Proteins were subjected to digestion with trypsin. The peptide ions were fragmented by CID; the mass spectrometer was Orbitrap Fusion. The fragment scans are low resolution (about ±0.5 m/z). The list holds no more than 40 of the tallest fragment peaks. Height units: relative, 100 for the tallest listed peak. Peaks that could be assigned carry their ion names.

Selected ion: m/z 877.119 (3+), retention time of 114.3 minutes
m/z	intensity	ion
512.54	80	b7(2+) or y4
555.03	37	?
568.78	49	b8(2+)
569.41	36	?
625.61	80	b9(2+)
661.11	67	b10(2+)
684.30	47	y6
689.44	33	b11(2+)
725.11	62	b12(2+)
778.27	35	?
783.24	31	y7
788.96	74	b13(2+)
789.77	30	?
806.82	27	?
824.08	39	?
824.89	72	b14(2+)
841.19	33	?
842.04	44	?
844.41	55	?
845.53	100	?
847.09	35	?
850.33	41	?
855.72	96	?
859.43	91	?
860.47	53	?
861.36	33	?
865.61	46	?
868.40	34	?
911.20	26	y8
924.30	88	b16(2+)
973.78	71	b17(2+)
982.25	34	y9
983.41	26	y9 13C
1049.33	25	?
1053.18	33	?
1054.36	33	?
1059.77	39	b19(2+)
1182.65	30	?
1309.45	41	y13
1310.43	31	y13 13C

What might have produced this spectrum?
  [+229.1629]-ELLEDHGLLAGAQAAQVGDSYSR (firm, 99%)

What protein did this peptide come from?
Probable ATP-dependent RNA helicase DHX34 (DHX34, Q14147), residues 689 to 711.